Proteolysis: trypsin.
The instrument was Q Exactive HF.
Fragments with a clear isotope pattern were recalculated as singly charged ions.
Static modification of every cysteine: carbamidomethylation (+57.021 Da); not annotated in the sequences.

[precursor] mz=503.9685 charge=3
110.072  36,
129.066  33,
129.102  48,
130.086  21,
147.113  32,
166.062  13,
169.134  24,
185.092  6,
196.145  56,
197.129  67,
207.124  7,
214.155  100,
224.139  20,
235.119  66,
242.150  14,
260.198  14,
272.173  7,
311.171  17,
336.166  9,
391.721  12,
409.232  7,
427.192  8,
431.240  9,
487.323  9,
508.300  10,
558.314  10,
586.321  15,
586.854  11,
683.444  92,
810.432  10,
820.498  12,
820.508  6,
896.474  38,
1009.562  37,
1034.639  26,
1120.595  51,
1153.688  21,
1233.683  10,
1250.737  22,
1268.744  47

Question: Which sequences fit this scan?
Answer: QIPHTLHPVNLLK (confidence 99%)

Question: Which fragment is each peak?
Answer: Imm-H 110.072 | y1-18 129.102 | y1-17 130.086 | y1 147.113 | int PV-28 169.134 | int PV 197.129 | int PH-28 207.124 | a2 214.155 | b2-18 224.139 | int PH 235.119 | b2 242.150 | y2 260.198 | int PVN 311.171 | int PHT 336.166 | y4 487.323 | y6 683.444 | b7-17 810.432 | y7 820.508 | y9 1034.639 | b10-17 1120.595 | y10-18 1153.688 | b11-17 1233.683 | y11-18 1250.737 | y11 1268.744

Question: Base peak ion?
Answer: Ion a2 is the peak at m/z 214.155: the first 2 residues (QI), charge 1+, minus CO.